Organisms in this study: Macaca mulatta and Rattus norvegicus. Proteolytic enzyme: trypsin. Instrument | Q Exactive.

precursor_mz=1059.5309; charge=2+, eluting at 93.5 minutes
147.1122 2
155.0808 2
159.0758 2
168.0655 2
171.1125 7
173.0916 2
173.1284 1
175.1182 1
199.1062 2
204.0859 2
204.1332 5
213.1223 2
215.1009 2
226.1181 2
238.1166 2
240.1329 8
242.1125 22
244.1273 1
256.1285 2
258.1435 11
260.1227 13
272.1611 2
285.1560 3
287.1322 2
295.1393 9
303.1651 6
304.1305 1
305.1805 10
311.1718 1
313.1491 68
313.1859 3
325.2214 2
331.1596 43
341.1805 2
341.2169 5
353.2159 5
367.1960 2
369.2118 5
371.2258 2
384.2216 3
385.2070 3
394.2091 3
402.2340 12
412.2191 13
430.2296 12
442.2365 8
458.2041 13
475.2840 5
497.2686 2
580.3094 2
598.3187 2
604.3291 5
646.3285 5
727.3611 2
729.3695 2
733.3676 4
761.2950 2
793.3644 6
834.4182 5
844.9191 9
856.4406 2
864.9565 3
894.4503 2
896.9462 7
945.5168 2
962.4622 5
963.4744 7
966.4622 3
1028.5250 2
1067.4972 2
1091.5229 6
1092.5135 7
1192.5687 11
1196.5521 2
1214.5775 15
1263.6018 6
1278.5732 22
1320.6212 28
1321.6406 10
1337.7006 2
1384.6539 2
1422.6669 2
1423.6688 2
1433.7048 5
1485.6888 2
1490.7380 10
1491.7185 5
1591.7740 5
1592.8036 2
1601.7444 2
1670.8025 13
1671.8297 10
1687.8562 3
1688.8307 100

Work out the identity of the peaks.
y1+	147.11
y2+	204.13
y3+	305.18
y5+	475.28
y6+	604.33
y7+	733.37
y8+	834.42
y10+	1091.52
y11+	1192.57
y12+	1263.60
y13+	1320.62
y14+	1433.70
y15+	1490.74
y16+	1591.77
y17+	1688.83
y17++	844.92
y18++	894.45
b2+	159.08
b3+	260.12
b4+	331.16
b5+	430.23
y17-H2O+	1670.80
b3-H2O+	242.11
b4-H2O+	313.15
b5-H2O+	412.22
a4+	303.17
a5+	402.23
AT-H2O internal	155.08
AV internal	171.11
AT internal	173.09
PT internal	199.11
ATA-H2O internal	226.12
PTG-H2O internal	238.12
ATA internal	244.13
PTG internal	256.13
TAV internal	272.16
TAVP internal	369.21
PTGLGA internal	497.27

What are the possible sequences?
SATAVPTGLGATEQTQ[Deamidated]EGLTGK
Confidence: very strong, 99%